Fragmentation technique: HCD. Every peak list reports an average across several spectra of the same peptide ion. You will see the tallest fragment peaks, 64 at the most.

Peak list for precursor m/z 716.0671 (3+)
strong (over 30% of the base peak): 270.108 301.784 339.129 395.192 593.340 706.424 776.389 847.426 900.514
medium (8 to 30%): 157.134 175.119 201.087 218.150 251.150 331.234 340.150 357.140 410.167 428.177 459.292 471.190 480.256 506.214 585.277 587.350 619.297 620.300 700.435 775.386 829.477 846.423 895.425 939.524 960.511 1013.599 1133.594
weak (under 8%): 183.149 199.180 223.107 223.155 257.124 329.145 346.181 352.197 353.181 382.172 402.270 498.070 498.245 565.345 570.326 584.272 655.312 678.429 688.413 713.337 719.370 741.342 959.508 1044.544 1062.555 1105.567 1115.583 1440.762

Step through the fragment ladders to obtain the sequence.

The precursor at m/z 716.0671, charge 3+, has a neutral mass of 2145.179 Da.

Reading the y ions from the C-terminus, with water plus a proton (19.018) as the start:
y2 218.150: +199.132 = tentatively A + K, order unknown
y3 331.234: +113.084 = L/I
y4 402.270: +71.036 = A
y5 459.292: +57.022 = G
y6 587.350: +128.058 = Q
y7 700.435: +113.085 = L/I
y8 829.477: +129.042 = E
y9 900.514: +71.037 = A
y10 1013.599: +113.085 = L/I
y(n) 1440.762: +427.163 = a gap, not read here
Remainder from the last y ion to MH+: 705.42 = a gap, not read here

b series, N-terminal residue first, counted from a proton (1.007):
b2 251.150: +250.143 = tentatively H + L/I, order unknown
b3 352.197: +101.047 = T
b4 480.256: +128.059 = Q
b5 593.340: +113.084 = L/I
b6 706.424: +113.084 = L/I
b(n) 1062.555: +356.131 = a gap, not read here
b(n) 1133.594: +71.039 = A

Together the steps give <250.143>TQLL<356.131>ALAELQGAL<199.132>, with each open stretch written as its mass. Read L as L or I.

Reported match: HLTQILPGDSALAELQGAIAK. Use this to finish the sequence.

HL weighs 250.143, for the gap of 250.143.
PGDS weighs 356.133, for the gap of 356.131.
AK weighs 199.132, for the gap of 199.132.
Calculated mass 2145.179 Da; observed 2145.179 Da.

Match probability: 0.99
Annotated peaks:
ion	m/z
y2	218.150
y3	331.234
y4	402.270
y5	459.292
y6	587.350
y7	700.435
y8	829.477
y9	900.514
y10	1013.599
y15	1440.762
b2	251.150
b3	352.197
b4	480.256
b5	593.340
b6	706.424
b10	1062.555
b11	1133.594
y6-17	570.326
y19-18(2+)	939.524
b6-18	688.413
b10-18	1044.544
b11-18	1115.583
a2	223.155
a5	565.345
a6	678.429
int AE	201.087
int QGA	257.124
int PGD	270.108
int PGDS	357.140
int PGDSA	428.177